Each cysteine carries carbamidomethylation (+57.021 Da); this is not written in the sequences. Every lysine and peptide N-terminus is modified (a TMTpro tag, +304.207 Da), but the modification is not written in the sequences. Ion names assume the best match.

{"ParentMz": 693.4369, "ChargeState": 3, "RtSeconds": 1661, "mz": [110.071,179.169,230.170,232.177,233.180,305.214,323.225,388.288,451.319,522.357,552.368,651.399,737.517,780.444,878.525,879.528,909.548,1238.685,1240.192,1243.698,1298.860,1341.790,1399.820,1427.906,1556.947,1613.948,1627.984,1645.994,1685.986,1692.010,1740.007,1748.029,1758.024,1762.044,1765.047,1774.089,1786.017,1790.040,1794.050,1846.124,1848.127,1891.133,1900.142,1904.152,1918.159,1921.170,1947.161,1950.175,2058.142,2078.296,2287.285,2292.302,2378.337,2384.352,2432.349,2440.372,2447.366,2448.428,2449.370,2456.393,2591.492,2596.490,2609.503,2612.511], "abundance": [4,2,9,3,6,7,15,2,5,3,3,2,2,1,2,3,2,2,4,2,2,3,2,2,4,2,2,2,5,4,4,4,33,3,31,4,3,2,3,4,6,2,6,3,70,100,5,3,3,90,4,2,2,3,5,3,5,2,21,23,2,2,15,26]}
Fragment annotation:
  451.319 y1
  522.357 y2
  651.399 y3
  780.444 y4
  1341.790 y6
  737.517 b1
  1298.860 b3
  1427.906 b4
  1556.947 b5
  1627.984 b6
  2078.296 p
  305.214 whole tag
Peptide: KKEEEAK
Posterior probability: 90%
Lower-ranked matches: none in contention
PTMs: only the fixed ones | Chemical formula: C68[13C]28H164N14[15N]8O26 | Matched intensity: 20% | Bonds covered: 5 of 6 | Precursor neutral mass: 2077.289 Da | Residues the ladder does not order: K2-E3

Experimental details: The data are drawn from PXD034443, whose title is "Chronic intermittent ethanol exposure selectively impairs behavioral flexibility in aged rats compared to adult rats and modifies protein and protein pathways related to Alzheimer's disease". Organism of origin: Rattus norvegicus. Sample conditions: material: hippocampus; time: aged (70 weeks old at start); tmt mix: ethanol gavage and water gavage rats; fraction: 10. Protein digestion was performed with trypsin. For these measurements the instrument was Q Exactive HF.